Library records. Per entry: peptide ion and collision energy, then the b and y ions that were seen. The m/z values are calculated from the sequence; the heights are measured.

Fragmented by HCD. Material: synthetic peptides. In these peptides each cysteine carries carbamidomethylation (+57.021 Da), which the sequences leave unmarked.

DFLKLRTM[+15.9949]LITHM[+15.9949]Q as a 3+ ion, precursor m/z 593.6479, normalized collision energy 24
147.076 999 y1
263.103 182 b2
294.112 272 y2
638.331 363 y10 2+
702.379 454 y11 2+
743.416 363 b12 2+
758.921 272 y12 2+
816.934 182 b13 2+

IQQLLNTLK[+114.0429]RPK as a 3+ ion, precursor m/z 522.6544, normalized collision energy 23
242.150 220 b2
370.208 30 b3
485.793 20 y7 2+
542.335 60 y8 2+
598.877 130 y9 2+
642.405 20 y4
662.907 999 y10 2+
726.936 210 y11 2+

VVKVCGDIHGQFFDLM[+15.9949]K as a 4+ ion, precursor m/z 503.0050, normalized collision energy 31
147.113 414 y1
199.144 244 b2
294.148 510 y2
327.239 319 b3
335.167 32 y5 2+
398.541 53 b11 3+
407.232 691 y3
426.307 159 b4
504.768 42 b9 2+
522.259 786 y4
533.279 96 b10 2+
569.771 223 y9 2+
597.308 680 b11 2+
604.292 924 y15 3+
626.313 500 y10 2+
637.315 680 y16 3+
669.328 372 y5
670.843 287 b12 2+
683.827 32 y11 2+
712.337 181 y12 2+
744.377 42 b13 2+
758.387 96 b7
792.353 712 y13 2+
801.890 170 b14 2+
816.396 308 y6
841.887 999 y14 2+
905.934 32 y15 2+
944.455 42 y7
1001.476 574 y8
1138.535 159 y9

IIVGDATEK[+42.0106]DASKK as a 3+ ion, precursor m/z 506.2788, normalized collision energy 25
147.113 10 y1
227.175 120 b2
275.208 10 y2
510.272 30 y9 2+
567.786 20 y10 2+
596.296 180 y11 2+
645.830 999 y12 2+
702.372 150 y13 2+
718.409 20 y6
847.452 10 y7
948.500 20 y8

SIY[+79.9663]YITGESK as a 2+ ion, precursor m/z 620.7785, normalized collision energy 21
147.113 20 y1
201.123 380 b2
234.145 100 y2
363.187 20 y3
420.209 150 y4
444.153 210 b3
520.720 30 y8 2+
521.257 240 y5
577.262 80 y9 2+
607.216 140 b4
634.341 110 y6
720.300 90 b5
797.404 200 y7
821.348 60 b6
1007.412 40 b8
1040.434 999 y8
1094.444 20 b9

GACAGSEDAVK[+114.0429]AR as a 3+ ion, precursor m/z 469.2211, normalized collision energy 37
129.066 180 b2
175.119 240 y1
246.156 330 y2
289.096 280 b3
294.185 50 y4 2+
329.703 10 y5 2+
360.134 20 b4
417.155 20 b5
488.294 999 y3
504.187 10 b6
587.362 490 y4
658.399 370 y5
748.257 10 b8
773.426 330 y6
902.469 90 y7
989.501 60 y8
1046.522 130 y9
1117.560 20 y10

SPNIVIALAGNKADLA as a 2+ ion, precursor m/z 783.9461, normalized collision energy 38
185.092 519 b2
203.139 60 y2
299.135 909 b3
412.219 999 b4
511.287 380 b5
517.298 200 y5
624.372 80 b6
631.341 70 y6
688.362 170 y7
695.409 80 b7
740.430 10 y15 2+
759.400 120 y8
808.493 20 b8
872.484 80 y9
943.521 100 y10
1056.605 100 y11
1155.673 50 y12
1364.753 10 b14

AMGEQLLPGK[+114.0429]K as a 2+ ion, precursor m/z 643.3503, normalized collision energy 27
147.113 170 y1
203.085 50 b2
389.149 60 b4
446.272 20 y3
449.279 30 y7 2+
517.208 30 b5
542.311 90 y9 2+
543.325 999 y4
630.292 140 b6
656.409 300 y5
743.376 110 b7
769.493 160 y6
897.552 110 y7
1083.616 170 y9
1139.588 40 b10

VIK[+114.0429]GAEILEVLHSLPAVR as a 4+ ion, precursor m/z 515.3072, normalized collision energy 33
175.119 100 y1
213.160 120 b2
221.642 80 y4 2+
274.187 20 y2
278.184 40 y5 2+
345.224 30 y3
356.703 30 b6 2+
390.230 529 y7 2+
411.915 30 y11 3+
413.245 40 b7 2+
442.277 529 y4
446.772 200 y8 2+
455.298 90 b3
496.306 260 y9 2+
555.361 170 y5
560.827 739 y10 2+
572.001 10 b15 3+
583.356 70 b5
616.023 160 y16 3+
617.369 999 y11 2+
642.393 699 y6
653.718 40 y17 3+
673.911 270 y12 2+
712.399 519 b6
738.433 80 y13 2+
773.951 50 y14 2+
779.452 569 y7
802.462 120 y15 2+
825.483 270 b7
892.536 190 y8
991.605 80 y9
1067.609 20 b9
1120.647 40 y10